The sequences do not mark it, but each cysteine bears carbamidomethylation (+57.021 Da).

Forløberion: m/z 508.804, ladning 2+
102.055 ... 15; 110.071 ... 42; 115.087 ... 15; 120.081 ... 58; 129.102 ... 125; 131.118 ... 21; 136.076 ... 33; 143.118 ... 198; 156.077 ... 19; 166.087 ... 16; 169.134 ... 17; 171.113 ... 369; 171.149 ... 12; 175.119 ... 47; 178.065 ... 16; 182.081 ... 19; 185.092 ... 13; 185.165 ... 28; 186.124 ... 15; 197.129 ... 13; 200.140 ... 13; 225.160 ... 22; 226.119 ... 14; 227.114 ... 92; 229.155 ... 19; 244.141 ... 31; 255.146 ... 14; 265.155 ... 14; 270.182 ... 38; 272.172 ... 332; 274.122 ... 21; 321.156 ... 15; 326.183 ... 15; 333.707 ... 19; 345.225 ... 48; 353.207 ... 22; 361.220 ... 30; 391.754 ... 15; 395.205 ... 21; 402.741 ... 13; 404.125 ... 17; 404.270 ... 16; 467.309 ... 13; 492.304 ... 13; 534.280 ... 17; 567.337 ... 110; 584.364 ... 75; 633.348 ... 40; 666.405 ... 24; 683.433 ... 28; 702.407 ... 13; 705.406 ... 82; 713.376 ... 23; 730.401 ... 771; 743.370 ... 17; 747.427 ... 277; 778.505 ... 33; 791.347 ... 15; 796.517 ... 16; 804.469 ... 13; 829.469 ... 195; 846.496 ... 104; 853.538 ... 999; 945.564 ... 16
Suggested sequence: AVVPVRRGY [99%]
Chemical formula: C46H77N15O11
Explained intensity: 45%
Bond coverage: 6 of 8
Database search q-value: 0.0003
Protein match: Small ribosomal subunit protein uS5 (rps-2, P51403)
Order taken from the database: P4-R6
Annotated peaks: y1 182.081 | y3 395.205 | y6 747.427 | y7 846.496 | y8 945.564 | b2 171.113 | b3 270.182 | b7 778.505 | y4-17 534.280 | y5-17 633.348 | y6-17 730.401 | y7-17 829.469 | a2 143.118 | VP-28 internal 169.134 | VP internal 197.129 | immonium Y 136.076

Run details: The analysed material came from Caenorhabditis elegans. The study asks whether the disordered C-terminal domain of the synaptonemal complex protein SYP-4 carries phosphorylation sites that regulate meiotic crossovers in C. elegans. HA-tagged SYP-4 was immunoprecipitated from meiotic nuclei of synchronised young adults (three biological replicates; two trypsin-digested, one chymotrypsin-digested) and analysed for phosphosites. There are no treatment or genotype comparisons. The sample: strain: syp-4::ha(ie29); gfp::cosa-1(meIs8); genotype: HA-tagged SYP-4, GFP-tagged COSA-1; material: meiotic nuclei from germline; time: young adult (48 hours after L1); medium: peptone-enriched nematode growth medium with E. coli OP50; treatment: bait: anti-HA antibody (SYP-4::HA); extract: anti-HA immunoprecipitation, in-gel digestion. The proteins had been digested by chymotrypsin.